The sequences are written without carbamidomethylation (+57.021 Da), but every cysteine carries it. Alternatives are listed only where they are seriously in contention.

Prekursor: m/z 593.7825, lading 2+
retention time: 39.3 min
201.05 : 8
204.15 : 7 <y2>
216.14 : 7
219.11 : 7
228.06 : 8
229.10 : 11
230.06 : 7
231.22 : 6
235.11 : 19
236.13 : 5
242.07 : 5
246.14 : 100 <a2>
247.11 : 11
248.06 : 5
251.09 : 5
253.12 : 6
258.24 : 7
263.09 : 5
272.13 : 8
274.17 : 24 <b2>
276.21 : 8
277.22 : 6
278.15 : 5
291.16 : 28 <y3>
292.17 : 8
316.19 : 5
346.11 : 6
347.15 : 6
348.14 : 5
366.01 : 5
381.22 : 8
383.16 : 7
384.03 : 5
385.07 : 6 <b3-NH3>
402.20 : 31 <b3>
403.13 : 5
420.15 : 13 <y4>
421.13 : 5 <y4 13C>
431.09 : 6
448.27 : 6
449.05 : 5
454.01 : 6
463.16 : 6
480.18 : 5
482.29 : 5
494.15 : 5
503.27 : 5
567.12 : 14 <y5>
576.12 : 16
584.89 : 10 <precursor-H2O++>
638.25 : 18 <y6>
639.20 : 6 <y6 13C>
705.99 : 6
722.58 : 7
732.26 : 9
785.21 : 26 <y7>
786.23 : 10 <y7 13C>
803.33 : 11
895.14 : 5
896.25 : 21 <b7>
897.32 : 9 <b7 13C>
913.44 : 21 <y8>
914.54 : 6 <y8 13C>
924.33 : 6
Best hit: CLQFAFESGK (confidence 99%)
Modified residues: only the fixed ones; Chemical formula: C53H79N13O16S; Theoretical neutral mass: 1185.5488 Da; Matched intensity: 53%; Bonds covered: 7 of 9; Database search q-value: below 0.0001; Protein: 1-deoxy-D-xylulose 5-phosphate reductoisomerase (dxr, O31753); Species: Bacillus subtilis

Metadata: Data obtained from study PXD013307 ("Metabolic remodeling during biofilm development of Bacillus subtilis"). Derived from Bacillus subtilis subsp. subtilis NCIB 3610 = ATCC 6051 = DSM 10. The sample: strain: NCIB 3610; material: pellicle biofilm cells; time: 28 h. The digesting enzyme was trypsin. The fragmentation method was HCD. Fragment tolerance: 0.5 m/z.